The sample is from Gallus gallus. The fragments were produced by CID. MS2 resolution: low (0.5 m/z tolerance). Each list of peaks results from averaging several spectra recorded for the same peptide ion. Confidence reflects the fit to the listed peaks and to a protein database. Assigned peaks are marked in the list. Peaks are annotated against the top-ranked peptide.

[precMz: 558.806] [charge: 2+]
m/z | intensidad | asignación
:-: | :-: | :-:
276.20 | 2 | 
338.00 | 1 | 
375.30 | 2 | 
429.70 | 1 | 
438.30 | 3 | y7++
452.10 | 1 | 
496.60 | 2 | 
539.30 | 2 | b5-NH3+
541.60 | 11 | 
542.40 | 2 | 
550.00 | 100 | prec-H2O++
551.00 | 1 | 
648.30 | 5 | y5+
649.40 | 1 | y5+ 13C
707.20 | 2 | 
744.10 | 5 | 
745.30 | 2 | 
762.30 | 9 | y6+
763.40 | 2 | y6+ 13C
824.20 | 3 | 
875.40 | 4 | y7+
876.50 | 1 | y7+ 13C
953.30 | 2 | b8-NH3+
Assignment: QLINSWVEK (confidence 99%)
Modified residues: none
Theoretical neutral mass: 1115.5975 Da
Protein: Ovalbumin-related protein Y (SERPINB14B, P01014)
Organism: Gallus gallus
Residues whose order the peaks leave open: Q1-L2, S5-K9